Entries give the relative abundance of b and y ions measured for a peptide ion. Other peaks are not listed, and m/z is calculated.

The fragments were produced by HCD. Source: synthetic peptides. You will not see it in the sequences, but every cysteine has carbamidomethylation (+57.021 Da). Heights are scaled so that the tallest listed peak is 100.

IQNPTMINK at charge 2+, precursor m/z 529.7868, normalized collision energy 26
> (945.482,6) y8
> (817.424,100) y7
> (703.381,50) y6
> (606.328,3) y5
> (505.280,3) y4
> (409.215,2) y7^2+
> (374.240,6) y3
> (356.193,15) b3
> (352.194,4) y6^2+
> (261.156,7) y2
> (242.150,56) b2
> (147.113,21) y1

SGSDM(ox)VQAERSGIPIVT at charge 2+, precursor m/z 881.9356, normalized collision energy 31
> (1544.737,6) b15
> (1334.600,100) b13
> (1269.716,6) y12
> (1221.516,12) b12
> (1170.648,17) y11
> (1164.495,2) b11
> (1077.463,6) b10
> (1042.589,14) y10
> (971.552,7) y9
> (921.362,1) b9
> (842.509,6) y8
> (822.406,4) b16^2+
> (792.319,2) b8
> (772.872,9) b15^2+
> (721.282,4) b7
> (716.330,37) b14^2+
> (667.804,22) b13^2+
> (611.262,24) b12^2+
> (593.224,9) b6
> (542.355,1) y5
> (539.235,3) b10^2+
> (494.155,8) b5
> (429.271,67) y4
> (347.120,4) b4
> (332.218,2) y3
> (232.093,1) b3
> (219.134,28) y2
> (145.061,2) b2
> (120.066,2) y1

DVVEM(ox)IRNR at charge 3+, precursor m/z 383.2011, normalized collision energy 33
> (516.785,2) y8^2+
> (467.250,100) y7^2+
> (445.263,3) y3
> (417.716,43) y6^2+
> (353.195,16) y5^2+
> (289.162,14) y2
> (279.677,12) y4^2+
> (223.135,2) y3^2+
> (215.103,25) b2
> (175.119,31) y1

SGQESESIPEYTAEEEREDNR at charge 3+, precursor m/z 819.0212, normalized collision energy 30
> (1091.972,12) y18^2+
> (1027.451,24) y17^2+
> (983.935,10) y16^2+
> (919.414,22) y15^2+
> (875.898,9) y14^2+
> (819.356,100) y13^2+
> (818.375,1) y6
> (818.353,1) b8
> (706.308,3) y11^2+
> (705.269,1) b7
> (689.333,1) y5
> (618.237,1) b6
> (574.252,1) y9^2+
> (489.194,1) b5
> (404.189,1) y3
> (402.162,5) b4
> (289.162,15) y2
> (273.119,8) b3
> (175.119,2) y1
> (145.061,3) b2

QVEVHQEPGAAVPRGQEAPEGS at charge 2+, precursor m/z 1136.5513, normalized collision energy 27
> (1679.798,6) y17
> (1551.740,20) y16
> (1422.697,100) y15
> (1325.644,6) y14
> (1245.622,38) b12
> (1146.554,6) b11
> (1126.549,16) y11
> (1084.030,14) b21^2+
> (1075.517,23) b10
> (1055.519,26) b20^2+
> (1027.480,77) y10
> (1022.988,36) y20^2+
> (958.466,42) y19^2+
> (942.472,60) b18^2+
> (908.932,83) y18^2+
> (906.953,21) b17^2+
> (850.405,97) b7
> (721.363,36) b6
> (593.304,31) b5
> (460.204,7) y5
> (389.167,30) y4
> (357.177,9) b3

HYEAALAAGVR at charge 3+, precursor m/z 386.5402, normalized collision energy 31
> (756.367,11) b7
> (685.330,25) b6
> (586.367,16) y6
> (572.246,90) b5
> (501.209,36) b4
> (473.283,100) y5
> (430.172,12) b3
> (402.246,83) y4
> (331.209,49) y3
> (301.130,35) b2
> (175.119,52) y1

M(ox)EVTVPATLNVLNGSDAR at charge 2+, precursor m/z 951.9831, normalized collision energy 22
> (1728.847,1) b17
> (1657.810,1) b16
> (1626.881,1) y16
> (1527.812,9) y15
> (1426.765,5) y14
> (1398.730,1) b13
> (1327.696,100) y13
> (1284.687,1) b12
> (1230.644,1) y12
> (1171.603,1) b11
> (1159.607,3) y11
> (1072.534,1) b10
> (1058.559,2) y10
> (958.491,1) b9
> (945.475,4) y9
> (845.407,1) b8
> (831.432,1) y8
> (813.944,1) y16^2+
> (764.410,1) y15^2+
> (744.360,1) b7
> (732.363,3) y7
> (713.886,2) y14^2+
> (673.323,1) b6
> (664.352,5) y13^2+
> (619.279,3) y6
> (576.270,18) b5
> (505.237,2) y5
> (477.201,10) b4
> (448.215,1) y4
> (376.154,16) b3
> (361.183,1) y3
> (277.085,6) b2
> (246.156,2) y2
> (175.119,1) y1

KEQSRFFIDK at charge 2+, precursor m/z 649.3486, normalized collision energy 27
> (1169.595,15) y9
> (1151.584,21) b9
> (1040.552,13) y8
> (1036.557,21) b8
> (923.473,8) b7
> (912.494,6) y7
> (825.462,1) y6
> (669.361,4) y5
> (629.337,5) b5
> (585.301,59) y9^2+
> (576.296,100) b9^2+
> (522.292,4) y4
> (520.780,8) y8^2+
> (518.782,15) b8^2+
> (462.240,7) b7^2+
> (386.203,2) b3
> (375.224,10) y3
> (262.140,38) y2
> (258.145,4) b2
> (147.113,26) y1